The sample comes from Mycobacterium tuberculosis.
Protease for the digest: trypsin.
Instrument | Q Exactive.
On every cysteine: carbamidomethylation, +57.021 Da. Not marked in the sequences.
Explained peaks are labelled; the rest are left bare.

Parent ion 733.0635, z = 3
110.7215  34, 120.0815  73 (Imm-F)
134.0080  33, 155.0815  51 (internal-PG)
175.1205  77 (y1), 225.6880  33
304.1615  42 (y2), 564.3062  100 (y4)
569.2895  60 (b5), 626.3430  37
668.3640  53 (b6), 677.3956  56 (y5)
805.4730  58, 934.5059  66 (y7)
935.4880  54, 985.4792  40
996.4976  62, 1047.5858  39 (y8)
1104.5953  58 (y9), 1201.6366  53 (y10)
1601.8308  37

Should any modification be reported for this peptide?
None to report.

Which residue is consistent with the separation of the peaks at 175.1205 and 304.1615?
The gap amounts to 129.0410; the matching residue is glutamate (E) at residue mass 129.0426.

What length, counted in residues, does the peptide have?
Residues: 19.

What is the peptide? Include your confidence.
FGQHVVLTNPGLEQLFIER (99%)

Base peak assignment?
You are looking at y4 at m/z 564.3062, which corresponds to the last 4 residues (FIER), charge 1+.

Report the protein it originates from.
D-amino-acid oxidase (dao, P9WP27), residues 193 to 211.

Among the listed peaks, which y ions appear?
y1, y2, y4, y5, y7, y8, y9 and y10.